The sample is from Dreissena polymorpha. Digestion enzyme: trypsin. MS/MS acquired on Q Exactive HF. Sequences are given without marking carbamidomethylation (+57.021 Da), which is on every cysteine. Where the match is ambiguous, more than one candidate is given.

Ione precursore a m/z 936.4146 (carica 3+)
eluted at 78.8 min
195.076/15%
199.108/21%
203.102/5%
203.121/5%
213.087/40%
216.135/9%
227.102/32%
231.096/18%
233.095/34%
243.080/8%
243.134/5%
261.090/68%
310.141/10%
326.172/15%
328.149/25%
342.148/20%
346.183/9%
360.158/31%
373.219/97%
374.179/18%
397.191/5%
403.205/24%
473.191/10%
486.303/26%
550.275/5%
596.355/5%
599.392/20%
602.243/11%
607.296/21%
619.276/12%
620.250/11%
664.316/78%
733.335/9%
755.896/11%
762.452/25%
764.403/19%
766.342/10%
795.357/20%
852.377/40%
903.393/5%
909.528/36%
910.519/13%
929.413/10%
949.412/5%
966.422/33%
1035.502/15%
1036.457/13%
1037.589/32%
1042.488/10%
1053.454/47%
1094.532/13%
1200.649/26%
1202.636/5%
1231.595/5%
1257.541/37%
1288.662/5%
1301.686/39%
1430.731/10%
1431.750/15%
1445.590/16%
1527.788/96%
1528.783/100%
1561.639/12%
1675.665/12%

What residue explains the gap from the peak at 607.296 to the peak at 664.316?
The gap amounts to 57.020; the matching residue is glycine (G) at residue mass 57.021.

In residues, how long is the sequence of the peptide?
Residue count: 28.

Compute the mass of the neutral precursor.
With 1.00728 as the proton mass, (m/z − 1.00728) × 3 = 2806.222 Da.

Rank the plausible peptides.
EMVMELLASKDDGMGFSNGMGGFGGGGR
Confidence: 99%

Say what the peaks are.
y4 = 346.183, y5 = 403.205, y6 = 550.275, y7 = 607.296, y8 = 664.316, y9 = 795.357, y10 = 852.377, y11 = 966.422, y12 = 1053.454, y14 = 1257.541, y16 = 1445.590, y18 = 1675.665, b2 = 261.090, b3 = 360.158, b5 = 620.250, b6 = 733.335, b2-H2O = 243.080, b3-H2O = 342.148, b4-H2O = 473.191, a2 = 233.095
Probably co-isolated: ETIPETYQFYLIPTR (2+), giving b2 = 231.096, y3 = 373.219, y4 = 486.303, y5 = 599.392, y6 = 762.452, y9 = 1200.649, y10 = 1301.686, y11 = 1430.731, y12 = 1527.788